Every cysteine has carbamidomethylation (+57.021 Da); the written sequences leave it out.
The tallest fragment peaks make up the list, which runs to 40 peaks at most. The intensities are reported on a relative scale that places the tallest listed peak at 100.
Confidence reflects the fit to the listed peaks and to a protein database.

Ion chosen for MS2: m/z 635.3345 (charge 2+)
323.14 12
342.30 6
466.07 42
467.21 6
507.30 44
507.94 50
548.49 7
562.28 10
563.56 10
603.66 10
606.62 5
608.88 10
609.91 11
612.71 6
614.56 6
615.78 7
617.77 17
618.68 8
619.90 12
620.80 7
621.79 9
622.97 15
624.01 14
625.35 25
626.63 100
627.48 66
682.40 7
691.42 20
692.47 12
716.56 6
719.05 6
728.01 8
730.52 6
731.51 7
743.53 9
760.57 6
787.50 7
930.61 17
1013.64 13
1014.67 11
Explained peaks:
y4: 466.07
y4 iso1: 467.21
y9++: 507.30
b5-NH3: 562.28
prec-H2O++: 626.63
y6: 691.42
b7-NH3: 787.50
y9: 1013.64
Peptide call: QQPPQPQPPPR
Probability correct: 0.90
Other possibilities: -
Formula: C56H88N18O16; Error: -6.4 ppm; Source protein: RRM domain-containing protein (CHLRE_10g462250v5, A0A2K3DBZ4); Protein's organism: Chlamydomonas reinhardtii

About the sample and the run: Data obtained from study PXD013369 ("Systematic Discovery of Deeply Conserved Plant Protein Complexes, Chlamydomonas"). The sample derives from Chlamydomonas reinhardtii. Recorded for this sample: run type: fraction series; strain: UTEX 2337 (cell wall-less); material: whole cells; extract: nuclear extract (CelLytic PN kit); method: size exclusion fractionation (BioSep-SEC-s4000), Orbitrap Fusion; fraction: 34. Cleaved with trypsin. MS2 resolution: low (0.5 m/z tolerance).